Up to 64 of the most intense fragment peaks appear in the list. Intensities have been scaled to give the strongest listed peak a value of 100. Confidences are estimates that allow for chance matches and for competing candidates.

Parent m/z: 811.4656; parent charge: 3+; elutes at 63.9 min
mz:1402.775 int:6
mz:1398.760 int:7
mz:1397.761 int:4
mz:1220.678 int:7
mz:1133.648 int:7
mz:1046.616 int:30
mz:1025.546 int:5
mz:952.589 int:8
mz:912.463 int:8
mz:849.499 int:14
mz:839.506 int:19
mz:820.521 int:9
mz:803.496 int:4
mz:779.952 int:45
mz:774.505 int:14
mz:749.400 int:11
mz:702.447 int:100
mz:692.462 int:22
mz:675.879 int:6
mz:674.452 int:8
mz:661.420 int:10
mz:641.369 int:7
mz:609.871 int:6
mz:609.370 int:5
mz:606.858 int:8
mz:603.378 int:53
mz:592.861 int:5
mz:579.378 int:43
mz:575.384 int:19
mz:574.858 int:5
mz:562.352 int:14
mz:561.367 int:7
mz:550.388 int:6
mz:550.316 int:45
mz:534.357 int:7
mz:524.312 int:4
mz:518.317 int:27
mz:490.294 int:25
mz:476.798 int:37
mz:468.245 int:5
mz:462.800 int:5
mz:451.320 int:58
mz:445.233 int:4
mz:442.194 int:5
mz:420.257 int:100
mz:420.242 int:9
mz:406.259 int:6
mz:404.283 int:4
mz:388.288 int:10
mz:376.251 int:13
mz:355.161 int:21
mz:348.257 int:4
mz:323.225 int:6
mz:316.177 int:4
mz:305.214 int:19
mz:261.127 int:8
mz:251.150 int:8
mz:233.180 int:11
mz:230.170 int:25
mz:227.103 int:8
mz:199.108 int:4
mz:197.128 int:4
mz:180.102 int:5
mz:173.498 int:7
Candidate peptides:
* (+304.21)-ANIVHLM(+15.99)LSSPEQIQK(+304.21) - 99%
Modified residues: a TMTpro tag on the N-terminus, oxidation on M7 and a TMTpro tag on K16
Calculated monoisotopic mass: 2431.3754 Da
Precursor error: -0.2 ppm
Share of listed intensity explained: 71%
Precursor neutral mass: 2431.375 Da
Annotated peaks:
mz:1402.775 int:6 (unassigned)
mz:1398.760 int:7 (unassigned)
mz:1397.761 int:4 (unassigned)
mz:1220.678 int:7 (y8)
mz:1133.648 int:7 (y7)
mz:1046.616 int:30 (y6)
mz:1025.546 int:5 (unassigned)
mz:952.589 int:8 (b6)
mz:912.463 int:8 (unassigned)
mz:849.499 int:14 (unassigned)
mz:839.506 int:19 (b5)
mz:820.521 int:9 (y4)
mz:803.496 int:4 (y4-NH3)
mz:779.952 int:45 (unassigned)
mz:774.505 int:14 (unassigned)
mz:749.400 int:11 (unassigned)
mz:702.447 int:100 (b4)
mz:692.462 int:22 (y3)
mz:675.879 int:6 (unassigned)
mz:674.452 int:8 (y3-H2O)
mz:661.420 int:10 (unassigned)
mz:641.369 int:7 (b9-H2O++)
mz:609.871 int:6 (unassigned)
mz:609.370 int:5 (unassigned)
mz:606.858 int:8 (b8++)
mz:603.378 int:53 (b3)
mz:592.861 int:5 (unassigned)
mz:579.378 int:43 (y2)
mz:575.384 int:19 (a3)
mz:574.858 int:5 (unassigned)
mz:562.352 int:14 (y2-NH3)
mz:561.367 int:7 (y2-H2O)
mz:550.388 int:6 (unassigned)
mz:550.316 int:45 (b7++)
mz:534.357 int:7 (unassigned)
mz:524.312 int:4 (unassigned)
mz:518.317 int:27 (unassigned)
mz:490.294 int:25 (b2)
mz:476.798 int:37 (b6++)
mz:468.245 int:5 (internal PEQI)
mz:462.800 int:5 (unassigned)
mz:451.320 int:58 (y1)
mz:445.233 int:4 (unassigned)
mz:442.194 int:5 (internal SPEQ)
mz:420.257 int:100 (b5++)
mz:420.242 int:9 (unassigned)
mz:406.259 int:6 (unassigned)
mz:404.283 int:4 (unassigned)
mz:388.288 int:10 (unassigned)
mz:376.251 int:13 (b1)
mz:355.161 int:21 (internal PEQ)
mz:348.257 int:4 (a1)
mz:323.225 int:6 (unassigned)
mz:316.177 int:4 (unassigned)
mz:305.214 int:19 (intact tag)
mz:261.127 int:8 (internal LM(+15.99))
mz:251.150 int:8 (internal HL)
mz:233.180 int:11 (unassigned)
mz:230.170 int:25 (unassigned)
mz:227.103 int:8 (internal PE)
mz:199.108 int:4 (internal PE-CO)
mz:197.128 int:4 (unassigned)
mz:180.102 int:5 (unassigned)
mz:173.498 int:7 (unassigned)

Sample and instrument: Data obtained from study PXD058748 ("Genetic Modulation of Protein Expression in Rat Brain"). Source organism: Rattus norvegicus. Sample details: material: whole brain. The proteins were cleaved with trypsin. These are HCD spectra acquired on Orbitrap Fusion.